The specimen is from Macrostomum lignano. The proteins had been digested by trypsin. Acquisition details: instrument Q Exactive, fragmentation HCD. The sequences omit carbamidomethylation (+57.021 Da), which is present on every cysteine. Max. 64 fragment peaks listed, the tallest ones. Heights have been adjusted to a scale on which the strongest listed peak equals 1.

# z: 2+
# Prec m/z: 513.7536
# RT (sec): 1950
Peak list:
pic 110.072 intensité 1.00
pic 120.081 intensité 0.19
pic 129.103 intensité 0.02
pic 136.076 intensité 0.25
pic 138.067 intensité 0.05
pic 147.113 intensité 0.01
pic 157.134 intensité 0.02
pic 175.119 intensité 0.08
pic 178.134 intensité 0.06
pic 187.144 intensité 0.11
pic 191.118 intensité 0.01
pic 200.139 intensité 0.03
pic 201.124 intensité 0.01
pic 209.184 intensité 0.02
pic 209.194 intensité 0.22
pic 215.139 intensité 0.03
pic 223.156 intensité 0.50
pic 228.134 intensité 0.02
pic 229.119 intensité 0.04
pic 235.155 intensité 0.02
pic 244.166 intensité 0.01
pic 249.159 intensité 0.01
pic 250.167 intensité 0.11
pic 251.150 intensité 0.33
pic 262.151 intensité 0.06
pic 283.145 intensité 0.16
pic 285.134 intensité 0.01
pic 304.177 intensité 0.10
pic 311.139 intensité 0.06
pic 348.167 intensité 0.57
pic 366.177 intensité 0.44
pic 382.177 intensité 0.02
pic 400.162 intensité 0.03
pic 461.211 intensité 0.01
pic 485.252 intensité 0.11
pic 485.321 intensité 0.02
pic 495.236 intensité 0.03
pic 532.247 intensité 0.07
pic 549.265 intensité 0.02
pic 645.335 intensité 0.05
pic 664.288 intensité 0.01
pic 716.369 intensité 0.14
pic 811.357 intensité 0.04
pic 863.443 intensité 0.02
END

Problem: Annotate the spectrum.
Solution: {"y1 +R": 175.119, "y4 +NGD": 461.211, "y5 +A": 532.247, "y6 +I": 645.335, "y7 +A": 716.369, "y8 +F": 863.443, "b2 +YF": 311.139, "b3 +A": 382.177, "a2": 283.145, "immonium F": 120.081, "immonium Y": 136.076}

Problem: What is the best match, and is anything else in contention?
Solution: YFAIANGDR, probability 99%